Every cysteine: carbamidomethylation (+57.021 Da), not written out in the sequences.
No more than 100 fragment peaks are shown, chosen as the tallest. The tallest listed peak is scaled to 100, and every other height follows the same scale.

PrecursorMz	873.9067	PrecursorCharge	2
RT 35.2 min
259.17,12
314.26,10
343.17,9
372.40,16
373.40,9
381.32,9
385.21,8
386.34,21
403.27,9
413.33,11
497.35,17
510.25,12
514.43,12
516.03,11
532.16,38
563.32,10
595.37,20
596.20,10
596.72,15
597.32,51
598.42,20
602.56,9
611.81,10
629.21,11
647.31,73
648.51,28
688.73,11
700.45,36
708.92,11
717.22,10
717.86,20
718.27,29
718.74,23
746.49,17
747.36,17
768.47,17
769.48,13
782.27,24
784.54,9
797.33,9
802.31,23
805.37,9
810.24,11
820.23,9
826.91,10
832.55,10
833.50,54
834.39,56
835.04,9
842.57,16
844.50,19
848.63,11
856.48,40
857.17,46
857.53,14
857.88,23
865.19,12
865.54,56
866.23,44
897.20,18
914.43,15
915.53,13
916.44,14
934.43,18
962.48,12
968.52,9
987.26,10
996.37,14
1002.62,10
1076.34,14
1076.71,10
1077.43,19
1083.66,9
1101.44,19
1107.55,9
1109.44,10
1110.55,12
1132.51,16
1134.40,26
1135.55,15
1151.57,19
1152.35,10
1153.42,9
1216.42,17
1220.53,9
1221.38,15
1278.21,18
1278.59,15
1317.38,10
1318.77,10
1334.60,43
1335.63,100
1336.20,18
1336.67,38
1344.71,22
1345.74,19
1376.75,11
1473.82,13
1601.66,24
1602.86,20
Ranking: {"IAEVGGSGNESVDEQQK": "99%"}
Modified residues: none; Backbone bonds with an ion: 10 of 16; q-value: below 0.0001; Source protein: RRM domain-containing protein (AB1Y20_003733, A0AB34J7E3); Species: Prymnesium parvum; Neutral mass: 1745.799 Da; Stretches of unproven order: I1-E3, S7-G8, Q15-K17
Ions assigned:
314.26  b3
385.21  y3-18 or a4
403.27  y3
413.33  b4
532.16  y4
647.31  y5
648.51  y5 iso1
746.49  y6
768.47  b9-17
833.50  y7
865.19  precursor-18^2+
914.43  b10
962.48  y8
1076.34  y9
1220.53  y11
1334.60  y13
1344.71  b14
1345.74  b14 iso1

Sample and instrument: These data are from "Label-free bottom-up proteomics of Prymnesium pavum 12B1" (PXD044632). The sample under study is from Prymnesium parvum. Conditions of this sample: strain: 12B1; material: lyophilized cell pellet; extract: tryptic peptides (urea/SDS lysate). enzyme=trypsin. The instrument was Orbitrap Fusion, and the fragmentation method was CID. Fragments were measured at unit resolution, so match them within 0.5 m/z.